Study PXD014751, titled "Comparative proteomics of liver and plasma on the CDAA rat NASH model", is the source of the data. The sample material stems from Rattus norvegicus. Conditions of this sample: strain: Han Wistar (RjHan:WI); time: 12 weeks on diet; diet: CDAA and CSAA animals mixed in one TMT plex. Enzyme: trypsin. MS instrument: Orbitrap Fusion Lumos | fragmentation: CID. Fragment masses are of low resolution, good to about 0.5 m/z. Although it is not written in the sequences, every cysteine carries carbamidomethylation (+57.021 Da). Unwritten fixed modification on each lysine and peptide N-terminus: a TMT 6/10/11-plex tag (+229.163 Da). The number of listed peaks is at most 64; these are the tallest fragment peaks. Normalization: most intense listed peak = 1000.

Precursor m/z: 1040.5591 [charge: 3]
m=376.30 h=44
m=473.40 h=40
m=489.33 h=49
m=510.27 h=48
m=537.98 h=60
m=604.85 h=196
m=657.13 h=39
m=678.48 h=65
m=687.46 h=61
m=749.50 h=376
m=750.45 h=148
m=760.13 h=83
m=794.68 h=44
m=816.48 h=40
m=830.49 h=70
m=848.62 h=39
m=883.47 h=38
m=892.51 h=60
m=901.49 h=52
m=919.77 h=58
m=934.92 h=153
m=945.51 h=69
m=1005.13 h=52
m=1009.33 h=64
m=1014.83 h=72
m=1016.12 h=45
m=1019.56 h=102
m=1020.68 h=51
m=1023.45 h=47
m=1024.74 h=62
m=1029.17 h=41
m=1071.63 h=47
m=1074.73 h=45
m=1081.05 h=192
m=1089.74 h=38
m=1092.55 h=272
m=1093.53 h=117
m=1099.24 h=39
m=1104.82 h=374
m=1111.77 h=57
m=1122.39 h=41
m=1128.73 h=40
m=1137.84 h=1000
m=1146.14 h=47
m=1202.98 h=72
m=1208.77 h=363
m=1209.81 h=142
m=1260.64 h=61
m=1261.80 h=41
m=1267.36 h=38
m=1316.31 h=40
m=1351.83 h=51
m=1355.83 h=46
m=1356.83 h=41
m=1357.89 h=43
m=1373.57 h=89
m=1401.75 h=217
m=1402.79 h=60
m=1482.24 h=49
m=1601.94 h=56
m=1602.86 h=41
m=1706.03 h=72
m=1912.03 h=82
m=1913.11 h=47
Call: LQVCNTFPAIIDYFPGSHNQVLK - 0.99
Mods: only the fixed ones
Calculated mass: 3118.6680 Da
Precursor error: -4.0 ppm
Explained intensity: 33%
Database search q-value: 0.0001
Source protein: Cytochrome P450 2C11 (Cyp2c11, P08683)
Organism: Rattus norvegicus
Specificity: one end was not made by the enzyme
Peak assignments: y_1 +K (376.30); y_2 +L (489.33); y_5 +NQV (830.49); y_8 +GSH (1111.77); y_9 +P (1208.77); y_9^2 (604.85); y_10^2 +F (678.48); y_11^2 +Y (760.13); y_16^2 (1014.83); b_6 (945.51); b_7 +F (1092.55); b_9 +PA (1260.64); b_10 +I (1373.57); b_12 +ID (1601.94); b_14 +YF (1912.03); b_15^2 +P (1005.13); a_5 (816.48); b_7+i (1093.53); y_9+i (1209.81); b_9+i (1261.80); b_12+i (1602.86); b_14+i (1913.11)